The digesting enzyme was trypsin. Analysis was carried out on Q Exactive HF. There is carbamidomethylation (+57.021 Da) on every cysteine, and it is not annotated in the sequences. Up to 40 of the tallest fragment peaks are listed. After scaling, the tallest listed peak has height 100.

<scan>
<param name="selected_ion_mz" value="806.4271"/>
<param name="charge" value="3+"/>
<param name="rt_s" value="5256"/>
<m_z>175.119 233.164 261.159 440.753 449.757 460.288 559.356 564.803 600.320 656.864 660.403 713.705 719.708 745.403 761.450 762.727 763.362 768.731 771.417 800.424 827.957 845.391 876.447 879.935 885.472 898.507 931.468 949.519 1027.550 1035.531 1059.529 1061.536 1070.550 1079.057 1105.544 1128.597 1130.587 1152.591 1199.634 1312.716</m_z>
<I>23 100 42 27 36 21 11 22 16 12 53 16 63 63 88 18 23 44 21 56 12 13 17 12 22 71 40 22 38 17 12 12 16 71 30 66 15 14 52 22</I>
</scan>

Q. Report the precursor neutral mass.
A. The value is 2416.259 Da, the product of (m/z − 1.00728) and 3.

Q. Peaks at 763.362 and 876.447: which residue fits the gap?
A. The match is leucine or isoleucine (L/I): gap 113.085, residue mass 113.084.

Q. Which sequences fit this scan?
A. IFSGDKDLTQLATEHTTVAITR, 0.99

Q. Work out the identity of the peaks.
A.
* 233.164 = a2+
* 761.450 = y7+
* 898.507 = y8+
* 1079.057 = y20++
* 1128.597 = y10+
* 719.708 = y20+++
* 800.424 = p-H2O+++
* 660.403 = y6+
* 1199.634 = y11+
* 768.731 = y21+++
* 261.159 = b2+
* 1027.550 = y9+
* 449.757 = y8++
* 1105.544 = b10+
* 440.753 = y8-H2O++
* 763.362 = b7+
* 175.119 = y1+
* 949.519 = y17++
* 1312.716 = y12+
* 885.472 = y16++
* 564.803 = y10++
* 771.417 = y14++
* 460.288 = y4+
* 876.447 = b8+
* 600.320 = y11++
* 1070.550 = y20-NH3++
* 1152.591 = y21++
* 656.864 = y12++
* 827.957 = y15++
* 559.356 = y5+